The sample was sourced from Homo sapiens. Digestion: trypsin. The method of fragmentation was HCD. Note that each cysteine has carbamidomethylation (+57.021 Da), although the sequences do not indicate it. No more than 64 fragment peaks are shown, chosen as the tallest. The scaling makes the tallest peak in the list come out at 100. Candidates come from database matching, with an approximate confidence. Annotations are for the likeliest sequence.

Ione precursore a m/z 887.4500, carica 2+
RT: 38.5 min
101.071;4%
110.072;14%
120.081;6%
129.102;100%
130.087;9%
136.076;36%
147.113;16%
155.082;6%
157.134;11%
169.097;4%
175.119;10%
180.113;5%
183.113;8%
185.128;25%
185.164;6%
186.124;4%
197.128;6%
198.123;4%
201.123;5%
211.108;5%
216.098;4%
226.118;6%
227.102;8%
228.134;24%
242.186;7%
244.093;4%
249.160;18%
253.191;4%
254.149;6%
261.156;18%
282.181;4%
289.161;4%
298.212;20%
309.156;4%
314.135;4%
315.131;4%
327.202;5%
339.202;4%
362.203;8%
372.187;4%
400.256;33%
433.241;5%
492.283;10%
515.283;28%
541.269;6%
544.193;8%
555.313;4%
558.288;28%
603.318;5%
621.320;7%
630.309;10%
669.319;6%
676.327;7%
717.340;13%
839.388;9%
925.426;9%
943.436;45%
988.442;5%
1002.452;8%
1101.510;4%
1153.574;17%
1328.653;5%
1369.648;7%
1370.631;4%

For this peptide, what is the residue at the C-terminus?
K = lysine.

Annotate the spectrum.
147.11  y1
400.26  y4
515.28  y5
630.31  y6
717.34  y7
943.44  y9
1153.57  y11
1369.65  y13
492.28  b4
621.32  b5
129.10  y1-18
130.09  y1-17
925.43  y9-18
676.33  y13-18^2+
603.32  b5-18
249.16  a2
254.15  internal-GPV
314.14  internal-SEP
544.19  internal-PESN(deam)D
136.08  imm Y

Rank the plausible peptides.
YLKSEPIPESN(deam)DGPVK - 99%

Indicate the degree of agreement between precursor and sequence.
Theory gives m/z 887.4489; the error is then +1.2 ppm.